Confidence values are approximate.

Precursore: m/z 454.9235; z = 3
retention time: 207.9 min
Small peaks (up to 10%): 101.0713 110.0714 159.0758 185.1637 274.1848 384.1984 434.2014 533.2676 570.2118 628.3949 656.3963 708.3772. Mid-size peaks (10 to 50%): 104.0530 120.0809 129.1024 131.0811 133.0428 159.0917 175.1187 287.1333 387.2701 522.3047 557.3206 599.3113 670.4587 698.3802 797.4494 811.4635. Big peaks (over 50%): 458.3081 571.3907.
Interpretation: SAQFVC[Carbamidomethyl]VLALVR (high)
Modified residues: carbamidomethylation on C6
Calculated monoisotopic mass: 1361.7489 Da
Precursor error: -0.2 ppm
Matched intensity: 60%
Bonds covered: 10 of 11
Species: Pseudomonas putida
Precursor neutral mass: 1361.749 Da
Stretches of unproven order: S1-A2
Fragment assignments: {"imm(Q)": 101.0713, "imm(F)": 120.0809, "a2": 131.0811, "imm(C(cam))": 133.0428, "b2": 159.0758, "y1": 175.1187, "y2": 274.1848, "b3": 287.1333, "y3": 387.2701, "b4": 434.2014, "y4": 458.3081, "b5": 533.2676, "y5": 571.3907, "y6": 670.4587}

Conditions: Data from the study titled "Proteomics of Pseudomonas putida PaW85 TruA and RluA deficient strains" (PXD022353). Sample species: Pseudomonas putida KT2440. The sample: strain: PaW85 (KT2440 isogenic); material: whole cells; genotype: wild type; medium: M9 glucose + casamino acids; time: mid-log phase. The digestion used trypsin. Instrument | LTQ Orbitrap XL.